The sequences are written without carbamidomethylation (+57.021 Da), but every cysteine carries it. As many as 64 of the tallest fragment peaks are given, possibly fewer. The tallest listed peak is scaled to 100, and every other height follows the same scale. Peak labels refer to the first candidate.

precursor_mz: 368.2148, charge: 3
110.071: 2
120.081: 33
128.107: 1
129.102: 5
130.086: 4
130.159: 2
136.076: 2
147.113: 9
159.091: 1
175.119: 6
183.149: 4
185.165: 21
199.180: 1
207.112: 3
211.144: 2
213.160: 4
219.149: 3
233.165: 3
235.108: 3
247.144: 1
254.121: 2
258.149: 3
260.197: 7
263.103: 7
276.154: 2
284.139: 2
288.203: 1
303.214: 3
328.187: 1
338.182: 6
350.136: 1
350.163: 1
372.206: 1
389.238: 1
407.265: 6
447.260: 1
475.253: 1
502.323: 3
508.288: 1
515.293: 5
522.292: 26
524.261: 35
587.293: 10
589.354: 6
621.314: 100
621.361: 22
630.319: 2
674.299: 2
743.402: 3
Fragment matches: 120.081 immonium F, 175.119 y1, 233.165 a2, 258.149 y4(2+), 303.214 y2, 372.206 y6(2+), 515.293 y4, 630.319 y5, 743.402 y6
Assignment: IFVLDPDKR [0.75] or LDLATSLIEK [0.05]
Different peptides fit this precursor.

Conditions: The sample was taken from Nicotiana benthamiana. Sample details: material: leaf nuclear fractions and isolated Cajal bodies; extract: fluorescence-activated sorted nuclei and particles, crosslink reversed; method: label-free, Orbitrap Exploris 480, top20 HCD; pooled peak list. The proteins underwent trypsin digestion. These are deconvoluted peaks, so an ion of higher charge, the precursor included, can appear at its 1+ m/z.